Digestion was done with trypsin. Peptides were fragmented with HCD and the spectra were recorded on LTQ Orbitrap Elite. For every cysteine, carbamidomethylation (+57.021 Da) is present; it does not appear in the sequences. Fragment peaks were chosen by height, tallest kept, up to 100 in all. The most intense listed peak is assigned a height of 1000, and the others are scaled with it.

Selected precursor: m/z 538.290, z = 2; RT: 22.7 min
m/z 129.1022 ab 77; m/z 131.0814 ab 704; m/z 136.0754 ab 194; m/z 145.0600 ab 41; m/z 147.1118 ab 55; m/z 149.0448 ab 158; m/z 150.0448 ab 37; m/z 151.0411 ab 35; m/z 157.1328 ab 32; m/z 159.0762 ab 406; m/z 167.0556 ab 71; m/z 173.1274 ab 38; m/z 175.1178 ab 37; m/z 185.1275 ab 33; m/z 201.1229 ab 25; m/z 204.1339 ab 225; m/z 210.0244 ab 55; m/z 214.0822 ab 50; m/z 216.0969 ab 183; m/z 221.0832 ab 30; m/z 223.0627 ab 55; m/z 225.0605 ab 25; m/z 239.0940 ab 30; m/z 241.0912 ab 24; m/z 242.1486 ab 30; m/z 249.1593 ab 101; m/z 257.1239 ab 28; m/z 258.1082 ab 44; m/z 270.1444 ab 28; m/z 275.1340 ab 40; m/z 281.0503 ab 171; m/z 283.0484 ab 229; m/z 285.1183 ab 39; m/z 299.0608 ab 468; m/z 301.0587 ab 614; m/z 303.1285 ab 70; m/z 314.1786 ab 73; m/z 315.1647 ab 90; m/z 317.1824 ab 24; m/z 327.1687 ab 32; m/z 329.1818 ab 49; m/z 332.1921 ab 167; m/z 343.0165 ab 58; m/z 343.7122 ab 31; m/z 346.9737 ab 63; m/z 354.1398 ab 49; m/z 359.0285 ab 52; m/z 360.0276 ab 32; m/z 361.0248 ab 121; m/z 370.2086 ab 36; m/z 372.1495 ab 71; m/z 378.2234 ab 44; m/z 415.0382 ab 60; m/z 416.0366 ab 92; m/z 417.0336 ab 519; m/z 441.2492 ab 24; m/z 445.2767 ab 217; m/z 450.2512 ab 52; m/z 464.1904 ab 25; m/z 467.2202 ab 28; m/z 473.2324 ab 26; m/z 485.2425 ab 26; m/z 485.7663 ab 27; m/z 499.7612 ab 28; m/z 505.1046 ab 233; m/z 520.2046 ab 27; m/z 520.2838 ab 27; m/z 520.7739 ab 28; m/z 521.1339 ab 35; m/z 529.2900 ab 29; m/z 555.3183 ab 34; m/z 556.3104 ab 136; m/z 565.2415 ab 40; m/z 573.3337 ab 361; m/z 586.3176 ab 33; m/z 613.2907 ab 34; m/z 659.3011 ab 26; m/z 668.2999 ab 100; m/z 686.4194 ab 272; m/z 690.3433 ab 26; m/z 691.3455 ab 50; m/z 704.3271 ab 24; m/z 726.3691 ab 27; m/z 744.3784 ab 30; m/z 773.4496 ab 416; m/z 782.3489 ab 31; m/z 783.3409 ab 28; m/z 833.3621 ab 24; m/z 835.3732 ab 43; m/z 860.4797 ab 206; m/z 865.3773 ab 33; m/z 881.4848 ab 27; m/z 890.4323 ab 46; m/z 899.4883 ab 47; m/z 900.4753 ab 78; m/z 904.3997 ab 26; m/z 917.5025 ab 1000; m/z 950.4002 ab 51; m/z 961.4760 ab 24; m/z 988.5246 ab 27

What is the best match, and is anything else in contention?
SAGSSIQIQGK
Confidence: 99%
Runners-up: none close

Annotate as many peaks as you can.
917.5025 [y(9)] | 131.0814 [a(2)] | 773.4496 [y(7)] | 159.0762 [b(2)] | 573.3337 [y(5)] | 686.4194 [y(6)] | 204.1339 [y(2)] | 445.2767 [y(4)] | 860.4797 [y(8)] | 216.0969 [b(3)] | 332.1921 [y(3)] | 556.3104 [y(5)-NH3] | 315.1647 [y(3)-NH3] | 900.4753 [y(9)-NH3] | 129.1022 [y(1)-H2O] | 314.1786 [y(3)-H2O] | 372.1495 [b(5)-H2O] | 303.1285 [b(4)] | 147.1118 [y(1)] | 450.2512 [y(9)-H2O++] | 329.1818 [internal SIQ] | 899.4883 [y(9)-H2O] | 378.2234 [y(7)-H2O++] | 145.0600 [internal GS] | 275.1340 [a(4)] | 285.1183 [b(4)-H2O] | 173.1274 [internal SI-CO] | 370.2086 [internal QIQ] | 613.2907 [b(7)-H2O] | 343.7122 [y(6)++] | 744.3784 [b(8)] | 242.1486 [internal IQ] | 485.7663 [y(10)-H2O++] | 726.3691 [b(8)-H2O] | 201.1229 [internal SI]